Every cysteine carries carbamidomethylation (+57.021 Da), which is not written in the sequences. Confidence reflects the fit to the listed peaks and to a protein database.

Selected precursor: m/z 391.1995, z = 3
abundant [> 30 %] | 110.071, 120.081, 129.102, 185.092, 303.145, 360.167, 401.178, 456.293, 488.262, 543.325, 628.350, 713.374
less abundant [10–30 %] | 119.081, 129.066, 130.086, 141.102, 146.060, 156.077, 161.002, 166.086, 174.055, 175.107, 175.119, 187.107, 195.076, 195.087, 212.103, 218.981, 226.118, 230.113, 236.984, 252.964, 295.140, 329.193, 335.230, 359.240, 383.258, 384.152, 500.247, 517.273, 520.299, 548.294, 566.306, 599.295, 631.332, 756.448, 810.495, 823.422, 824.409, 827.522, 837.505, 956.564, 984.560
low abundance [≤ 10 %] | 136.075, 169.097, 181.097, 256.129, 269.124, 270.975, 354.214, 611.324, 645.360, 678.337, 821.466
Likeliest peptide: GATTQPQKGHF, probability 0.99
Modified residues: none; Elemental formula: C51H78N16O16; Calculated monoisotopic mass: 1170.5782 Da; Share of listed intensity explained: 27%; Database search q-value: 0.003; Organism: Caenorhabditis elegans; Residues whose order the peaks leave open: G1-A2, T4-Q5, P6-Q7
Interpreted peaks:
110.071	Imm-H
120.081	Imm-F
129.066	b2
166.086	y1
212.103	b3-H2O
230.113	b3
303.145	y2
354.214	int(PQK)
360.167	y3
488.262	y4
548.294	int(PQKGH)
599.295	y5-NH3
713.374	y6
824.409	y7-NH3

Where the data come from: The sample was obtained from Caenorhabditis elegans. The study asks whether the disordered C-terminal domain of the synaptonemal complex protein SYP-4 carries phosphorylation sites that regulate meiotic crossovers in C. elegans. HA-tagged SYP-4 was immunoprecipitated from meiotic nuclei of synchronised young adults (three biological replicates; two trypsin-digested, one chymotrypsin-digested) and analysed for phosphosites. There are no treatment or genotype comparisons. Sample details: strain: syp-4::ha(ie29); gfp::cosa-1(meIs8); genotype: HA-tagged SYP-4, GFP-tagged COSA-1; material: meiotic nuclei from germline; time: young adult (48 hours after L1); medium: peptone-enriched nematode growth medium with E. coli OP50; treatment: bait: anti-HA antibody (SYP-4::HA); extract: anti-HA immunoprecipitation, in-gel digestion. Protein cleavage by chymotrypsin.